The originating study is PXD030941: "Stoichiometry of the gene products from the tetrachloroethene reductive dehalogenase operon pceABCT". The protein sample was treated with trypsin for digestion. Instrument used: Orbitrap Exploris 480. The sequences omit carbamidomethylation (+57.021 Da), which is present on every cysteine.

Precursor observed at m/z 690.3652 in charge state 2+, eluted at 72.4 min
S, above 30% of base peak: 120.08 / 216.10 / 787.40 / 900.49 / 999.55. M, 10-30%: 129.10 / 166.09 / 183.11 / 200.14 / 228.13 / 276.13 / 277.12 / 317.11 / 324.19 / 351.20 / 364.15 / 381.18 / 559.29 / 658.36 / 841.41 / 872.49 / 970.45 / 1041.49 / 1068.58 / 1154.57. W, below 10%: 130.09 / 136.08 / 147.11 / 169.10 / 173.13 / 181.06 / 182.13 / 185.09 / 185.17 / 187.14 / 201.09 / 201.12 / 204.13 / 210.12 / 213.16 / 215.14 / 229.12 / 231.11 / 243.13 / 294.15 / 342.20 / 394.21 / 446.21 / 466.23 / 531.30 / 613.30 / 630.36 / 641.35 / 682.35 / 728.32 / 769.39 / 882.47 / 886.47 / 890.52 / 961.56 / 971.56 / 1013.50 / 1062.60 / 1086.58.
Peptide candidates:
1. KMGEIVELVSQF (confident)
Mods: none
Chemical formula: C62H102N14O19S
Monoisotopic mass: 1378.7166 Da
Precursor error: -0.6 ppm
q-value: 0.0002
Matched peaks: Imm-F at 120.08, y1 at 166.09, internal IV-28 at 185.17, internal VE-28 at 201.12, internal IV at 213.16, internal EI-28 at 215.14, internal SQ at 216.10, internal VE at 229.12, internal EI at 243.13, y2-18 at 276.13, y2-17 at 277.12, y2 at 294.15, internal EIV-18 at 324.19, internal EIV at 342.20, y3-17 at 364.15, y3 at 381.18, b7^2+ at 394.21, b4 at 446.21, a5 at 531.30, b5 at 559.29, a6 at 630.36, b6 at 658.36, b7-18 at 769.39, b7 at 787.40, a8 at 872.49, b8-18 at 882.47, b8 at 900.49, a9 at 971.56, b9 at 999.55, b10-18 at 1068.58, b10 at 1086.58